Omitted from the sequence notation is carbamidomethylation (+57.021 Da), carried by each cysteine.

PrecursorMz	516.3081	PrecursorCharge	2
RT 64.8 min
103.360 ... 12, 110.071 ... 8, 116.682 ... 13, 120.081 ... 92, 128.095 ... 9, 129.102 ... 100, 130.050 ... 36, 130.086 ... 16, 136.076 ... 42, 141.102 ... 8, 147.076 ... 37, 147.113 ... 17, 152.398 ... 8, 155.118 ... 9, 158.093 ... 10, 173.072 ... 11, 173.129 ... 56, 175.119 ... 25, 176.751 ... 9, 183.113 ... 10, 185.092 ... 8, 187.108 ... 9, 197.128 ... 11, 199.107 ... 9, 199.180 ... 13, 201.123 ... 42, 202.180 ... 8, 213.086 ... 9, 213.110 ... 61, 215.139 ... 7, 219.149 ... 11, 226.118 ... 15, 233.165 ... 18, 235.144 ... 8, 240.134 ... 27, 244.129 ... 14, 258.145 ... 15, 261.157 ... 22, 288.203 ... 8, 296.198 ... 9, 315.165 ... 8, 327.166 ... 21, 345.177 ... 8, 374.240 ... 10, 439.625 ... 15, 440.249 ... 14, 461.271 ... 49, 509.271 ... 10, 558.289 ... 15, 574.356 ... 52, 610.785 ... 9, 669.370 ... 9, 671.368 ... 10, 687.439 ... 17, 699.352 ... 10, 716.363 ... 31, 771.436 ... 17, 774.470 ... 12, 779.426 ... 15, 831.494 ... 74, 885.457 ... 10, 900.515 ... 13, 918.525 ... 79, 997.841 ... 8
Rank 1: LSGSIISLNK, 99%
Modified residues: none | Chemical formula: C45H82N12O15 | Matched intensity: 50% | Backbone bonds with an ion: 9 of 9 | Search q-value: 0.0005 | Protein: Polycystic kidney disease protein 1-like 1 (PKD1L1, A0A2B4SPA5) | Residues: 1043-1052 | Protein's organism: Stylophora pistillata | Precursor neutral mass: 1030.602 Da | Stretches of unproven order: none
Interpreted peaks:
* 129.102 = y1-H2O
* 918.525 = y9
* 831.494 = y8
* 173.129 = a2
* 574.356 = y5
* 461.271 = y4
* 201.123 = b2
* 240.134 = b3-H2O
* 261.157 = y2
* 327.166 = b4-H2O
* 687.439 = y6
* 147.113 = y1
* 130.086 = y1-NH3
* 258.145 = b3
* 440.249 = b5-H2O
* 244.129 = y2-NH3
* 900.515 = y9-H2O
* 774.470 = y7
* 183.113 = b2-H2O
* 374.240 = y3
* 315.165 = int. SLN
* 345.177 = b4

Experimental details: The sample originates from Stylophora pistillata. The study maps spatial protein–protein interactions among the organic matrix proteins embedded in the skeleton of the stony coral Stylophora pistillata. Cleaned, powdered skeleton was chemically cross-linked with BS3, then decalcified in EDTA, giving EDTA-soluble and EDTA-insoluble protein fractions. Cross-linked peptides were identified by tandem mass spectrometry to build interaction networks. Sample details: material: skeleton (cleaned skeletal powder); treatment: BS3 cross-linking; extract: EDTA-soluble skeletal organic matrix. Proteins were digested with trypsin. MS used: Q Exactive HF.